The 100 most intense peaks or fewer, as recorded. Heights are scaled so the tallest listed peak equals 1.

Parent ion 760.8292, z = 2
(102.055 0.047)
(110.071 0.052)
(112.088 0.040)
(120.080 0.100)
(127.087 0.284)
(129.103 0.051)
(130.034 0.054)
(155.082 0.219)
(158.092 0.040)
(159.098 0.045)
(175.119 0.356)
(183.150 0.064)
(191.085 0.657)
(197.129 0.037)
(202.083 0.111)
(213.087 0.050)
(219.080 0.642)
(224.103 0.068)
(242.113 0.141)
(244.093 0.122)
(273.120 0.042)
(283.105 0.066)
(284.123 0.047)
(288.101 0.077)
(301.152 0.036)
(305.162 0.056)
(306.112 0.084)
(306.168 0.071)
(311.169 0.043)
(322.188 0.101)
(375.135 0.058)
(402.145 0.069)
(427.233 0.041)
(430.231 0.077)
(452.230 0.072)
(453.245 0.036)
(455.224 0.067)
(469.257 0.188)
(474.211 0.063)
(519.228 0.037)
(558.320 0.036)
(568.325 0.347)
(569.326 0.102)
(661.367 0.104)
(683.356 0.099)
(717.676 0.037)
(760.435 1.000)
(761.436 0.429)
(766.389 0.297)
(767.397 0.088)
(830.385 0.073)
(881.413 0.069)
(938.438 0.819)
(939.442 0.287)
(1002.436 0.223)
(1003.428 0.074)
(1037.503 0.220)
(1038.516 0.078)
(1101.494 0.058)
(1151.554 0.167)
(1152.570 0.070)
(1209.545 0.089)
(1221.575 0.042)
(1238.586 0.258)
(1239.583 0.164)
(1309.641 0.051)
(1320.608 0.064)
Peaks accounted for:
- 112.088: imm. R-NH3
- 120.080: imm. F
- 155.082: b2-CH4SO
- 158.092: y1-NH3
- 175.119: y1
- 191.085: a2
- 202.083: int SN
- 219.080: b2
- 242.113: b3-CH4SO
- 273.120: int ASN
- 288.101: b3-H2O
- 301.152: int SNV
- 305.162: y2-NH3
- 306.112: b3
- 322.188: y2
- 402.145: b4-H2O
- 452.230: y3-NH3
- 455.224: b5-CH4SO
- 469.257: y3
- 519.228: b5
- 568.325: y4
- 569.326: y4 M+1
- 683.356: y5
- 766.389: y6-CH4SO
- 767.397: y6-CH4SO M+1
- 830.385: y6
- 881.413: y7-CH4SO
- 938.438: y8-CH4SO
- 939.442: y8-CH4SO M+1
- 1002.436: y8
- 1037.503: y9-CH4SO
- 1038.516: y9-CH4SO M+1
- 1151.554: y10-CH4SO
- 1238.586: y11-CH4SO
- 1239.583: y11-CH4SO M+1
Proposed sequence: M(+15.99)ASNVGDM(+15.99)DVFFR
ID confidence: 99%
Other contenders: nothing close
Modifications: oxidation on M1 and oxidation on M8
Molecular formula: C64H97N17O22S2
Precursor mass error: +0.2 ppm
Source protein: Methylmalonyl Co-A mutase-associated GTPase MeaB (meaB, A0A558G8S4)
Protein positions: 103-115
Protein's organism: Haloferax volcanii

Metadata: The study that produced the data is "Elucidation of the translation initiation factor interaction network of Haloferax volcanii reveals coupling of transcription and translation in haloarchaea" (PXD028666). Origin (species): Haloferax volcanii. Nickel-chelating Sepharose affinity eluates dialyzed, trypsin digested, C18 desalted; nanoLC on 50 cm C18 column, Orbitrap Velos Pro, data-dependent CID or HCD MS/MS; Proteome Discoverer SEQUEST search. Sample conditions: material: cytoplasmic extract, nickel affinity eluate; extract: His6-tag co-affinity isolation, tryptic digest. The digestion used trypsin. Measured on LTQ Orbitrap Velos (HCD).